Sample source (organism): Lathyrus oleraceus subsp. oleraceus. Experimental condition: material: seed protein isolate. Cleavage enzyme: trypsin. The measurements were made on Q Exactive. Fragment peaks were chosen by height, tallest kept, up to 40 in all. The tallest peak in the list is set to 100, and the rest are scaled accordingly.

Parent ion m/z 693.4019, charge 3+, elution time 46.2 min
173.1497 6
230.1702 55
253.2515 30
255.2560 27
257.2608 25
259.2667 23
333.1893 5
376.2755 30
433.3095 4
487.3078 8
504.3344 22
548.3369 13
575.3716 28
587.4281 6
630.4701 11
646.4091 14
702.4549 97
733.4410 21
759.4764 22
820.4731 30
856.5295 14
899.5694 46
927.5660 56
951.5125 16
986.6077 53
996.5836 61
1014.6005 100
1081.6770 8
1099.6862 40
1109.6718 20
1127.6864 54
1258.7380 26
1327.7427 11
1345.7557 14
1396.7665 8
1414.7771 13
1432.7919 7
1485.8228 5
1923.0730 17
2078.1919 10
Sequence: [TMT6plex]-K[TMT6plex]DGPASLMSSAAQK[TMT6plex] - 0.99
Calculated mass: 2077.1810 Da; Mass error: +1.4 ppm; Matched intensity: 81%; Protein: SMP domain-containing protein (KIW84_056654, A0A9D4WYV9); Precursor neutral mass: 2077.184 Da; Residues the ladder does not order: none
Fragment ions: 1014.6005 -> b(6)+ | 702.4549 -> b(2)+ | 996.5836 -> b(6)-H2O+ | 927.5660 -> b(5)+ | 230.1702 -> intact tag | 1127.6864 -> b(7)+ | 986.6077 -> a(6)+ | 899.5694 -> a(5)+ | 1099.6862 -> a(7)+ | 376.2755 -> y(1)+ | 820.4731 -> y(6)+ | 575.3716 -> y(3)+ | 759.4764 -> b(3)+ | 504.3344 -> y(2)+ | 733.4410 -> y(5)+ | 1109.6718 -> b(7)-H2O+ | 951.5125 -> y(7)+ | 646.4091 -> y(4)+ | 1345.7557 -> b(9)+ | 856.5295 -> b(4)+ | 1414.7771 -> b(10)-H2O+ | 1327.7427 -> b(9)-H2O+ | 2078.1919 -> precursor+ | 487.3078 -> y(2)-NH3+ | 1432.7919 -> b(10)+ | 587.4281 -> b(1)+ | 1485.8228 -> b(11)-H2O+